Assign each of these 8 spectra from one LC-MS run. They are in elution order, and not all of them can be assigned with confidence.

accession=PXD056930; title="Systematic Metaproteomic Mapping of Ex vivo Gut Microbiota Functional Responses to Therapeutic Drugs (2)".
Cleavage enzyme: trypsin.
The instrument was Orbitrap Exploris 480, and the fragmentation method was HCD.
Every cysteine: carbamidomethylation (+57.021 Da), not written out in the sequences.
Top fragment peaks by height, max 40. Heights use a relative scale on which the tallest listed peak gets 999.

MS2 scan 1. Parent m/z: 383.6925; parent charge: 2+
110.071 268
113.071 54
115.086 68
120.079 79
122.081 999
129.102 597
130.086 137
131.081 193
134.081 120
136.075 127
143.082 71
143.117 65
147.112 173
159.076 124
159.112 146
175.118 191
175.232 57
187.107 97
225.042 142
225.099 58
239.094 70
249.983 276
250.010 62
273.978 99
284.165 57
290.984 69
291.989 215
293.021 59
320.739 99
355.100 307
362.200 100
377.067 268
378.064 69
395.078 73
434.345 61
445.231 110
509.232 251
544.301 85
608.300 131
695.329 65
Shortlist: {"ASVM[+15.9949]TNK": "90%"}
Precursor error: +1.8 ppm | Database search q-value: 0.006 | Precursor neutral mass: 765.370 Da
Fragment assignments:
  147.112 y1 +K
  362.200 y3 +TN
  509.232 y4 +M[+15.9949]
  608.300 y5 +V
  695.329 y6 +S
  159.076 b2 +AS
  129.102 y1-H2O
  130.086 y1-NH3
  544.301 y5-CH4SO
  131.081 a2

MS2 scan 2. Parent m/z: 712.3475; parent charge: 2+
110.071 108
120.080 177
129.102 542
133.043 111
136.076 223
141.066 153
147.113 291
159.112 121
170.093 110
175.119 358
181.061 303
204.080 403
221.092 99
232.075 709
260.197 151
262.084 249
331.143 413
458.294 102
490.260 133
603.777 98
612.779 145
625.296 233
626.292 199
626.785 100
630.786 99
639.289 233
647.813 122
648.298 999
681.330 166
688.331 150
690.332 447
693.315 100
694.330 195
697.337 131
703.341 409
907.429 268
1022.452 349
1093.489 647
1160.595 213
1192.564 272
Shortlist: no reliable match
Precursor neutral mass: 1422.680 Da

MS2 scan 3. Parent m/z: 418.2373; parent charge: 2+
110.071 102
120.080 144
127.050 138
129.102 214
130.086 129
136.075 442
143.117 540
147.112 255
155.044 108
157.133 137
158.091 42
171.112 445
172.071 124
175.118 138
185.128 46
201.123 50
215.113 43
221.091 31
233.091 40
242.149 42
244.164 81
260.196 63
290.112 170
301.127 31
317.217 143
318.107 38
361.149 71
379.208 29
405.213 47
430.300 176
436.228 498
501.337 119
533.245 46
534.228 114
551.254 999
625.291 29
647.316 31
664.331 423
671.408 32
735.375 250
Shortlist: {"GNYALGIK": "95%"}
Precursor error: +0.1 ppm | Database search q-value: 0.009 | Precursor neutral mass: 834.460 Da
Fragment assignments:
  147.112 y1 +K
  260.196 y2 +I
  317.217 y3 +G
  430.300 y4 +L
  501.337 y5 +A
  172.071 b2 +GN
  129.102 y1-H2O
  130.086 y1-NH3
  155.044 b2-NH3
  318.107 b3-NH3
  242.149 internal ALG
  405.213 internal YALG
  136.075 imm Y

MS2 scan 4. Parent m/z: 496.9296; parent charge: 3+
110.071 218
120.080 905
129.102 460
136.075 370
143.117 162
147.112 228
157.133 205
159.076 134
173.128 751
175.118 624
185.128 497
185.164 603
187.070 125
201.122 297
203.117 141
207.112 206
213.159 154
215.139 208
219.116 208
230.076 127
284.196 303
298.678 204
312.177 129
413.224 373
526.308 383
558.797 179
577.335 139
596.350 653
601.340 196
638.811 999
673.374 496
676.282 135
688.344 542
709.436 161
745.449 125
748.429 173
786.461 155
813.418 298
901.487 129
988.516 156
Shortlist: none found
Precursor neutral mass: 1487.767 Da
Part of the spectrum fits: NDDGTSDIFLTHR, charge 3, m/z 497.57; its peaks: y1 175.118, b2 230.076, y2 312.177, y3 413.224, y4 526.308, y5 673.374, y6 786.461, y7 901.487, y8 988.516

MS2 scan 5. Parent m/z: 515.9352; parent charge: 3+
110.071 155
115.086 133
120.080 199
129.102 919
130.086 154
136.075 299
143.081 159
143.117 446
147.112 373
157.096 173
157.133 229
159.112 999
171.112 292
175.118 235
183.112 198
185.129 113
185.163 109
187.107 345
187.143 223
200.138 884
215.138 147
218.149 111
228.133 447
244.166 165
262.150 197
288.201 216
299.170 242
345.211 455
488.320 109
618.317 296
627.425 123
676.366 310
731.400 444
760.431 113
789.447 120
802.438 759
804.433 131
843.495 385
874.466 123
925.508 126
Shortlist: no confident match
Precursor neutral mass: 1544.784 Da

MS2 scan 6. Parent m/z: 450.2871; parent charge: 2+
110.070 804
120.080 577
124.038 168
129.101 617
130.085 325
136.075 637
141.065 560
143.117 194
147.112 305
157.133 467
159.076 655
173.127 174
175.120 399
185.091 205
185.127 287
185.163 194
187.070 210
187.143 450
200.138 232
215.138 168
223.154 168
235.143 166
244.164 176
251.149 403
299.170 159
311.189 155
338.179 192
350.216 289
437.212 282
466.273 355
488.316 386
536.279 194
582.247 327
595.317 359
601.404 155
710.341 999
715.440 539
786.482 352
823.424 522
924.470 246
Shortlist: {"LANLTVLR": "85%"}
Precursor error: -0.4 ppm | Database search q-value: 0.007 | Precursor neutral mass: 898.560 Da
Fragment assignments:
  175.120 y1 +R
  488.316 y4 +TVL
  601.404 y5 +L
  715.440 y6 +N
  786.482 y7 +A
  185.127 b2 +LA
  299.170 b3 +N
  157.133 a2
Probably mixed in: GELHVIGATTLDEYRK, charge 4, m/z 451.24; its peaks: y1 147.112, b2 187.070, b4 437.212, y3 466.273, b5 536.279, y4 595.317, y5 710.341, y6 823.424, y7 924.470

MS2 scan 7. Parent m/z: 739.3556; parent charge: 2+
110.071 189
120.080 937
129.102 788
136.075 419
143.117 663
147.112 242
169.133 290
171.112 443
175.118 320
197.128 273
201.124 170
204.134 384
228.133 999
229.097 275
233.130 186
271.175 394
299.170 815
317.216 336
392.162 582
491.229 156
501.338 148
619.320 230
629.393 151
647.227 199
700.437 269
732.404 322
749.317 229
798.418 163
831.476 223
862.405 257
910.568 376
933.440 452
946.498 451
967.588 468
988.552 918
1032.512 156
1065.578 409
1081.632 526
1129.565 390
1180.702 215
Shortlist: {"FSNPVALMEEANR": "95%"}
Precursor error: -4.4 ppm | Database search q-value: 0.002 | Precursor neutral mass: 1476.697 Da
Fragment assignments:
  175.118 y1 +R
  749.317 y6
  862.405 y7 +L
  933.440 y8 +A
  1032.512 y9 +V
  1129.565 y10 +P
  120.080 imm F
Probably mixed in: AVGAVNGPIAQAILGK, charge 2, m/z 739.94; its peaks: y1 147.112, b2 171.112, y2 204.134, b3 228.133, b4 299.170, y3 317.216, y5 501.338, y6 629.393, y7 700.437, y9 910.568, y10 967.588, y11 1081.632, y12 1180.702

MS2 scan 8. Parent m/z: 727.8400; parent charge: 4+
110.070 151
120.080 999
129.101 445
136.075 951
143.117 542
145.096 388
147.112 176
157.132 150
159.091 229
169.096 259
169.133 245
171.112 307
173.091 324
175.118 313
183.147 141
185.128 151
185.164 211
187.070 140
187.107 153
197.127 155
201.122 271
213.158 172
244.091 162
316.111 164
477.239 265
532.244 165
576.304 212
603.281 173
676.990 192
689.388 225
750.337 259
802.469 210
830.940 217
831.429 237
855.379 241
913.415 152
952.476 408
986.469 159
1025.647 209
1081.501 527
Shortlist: unknown
Precursor neutral mass: 2907.331 Da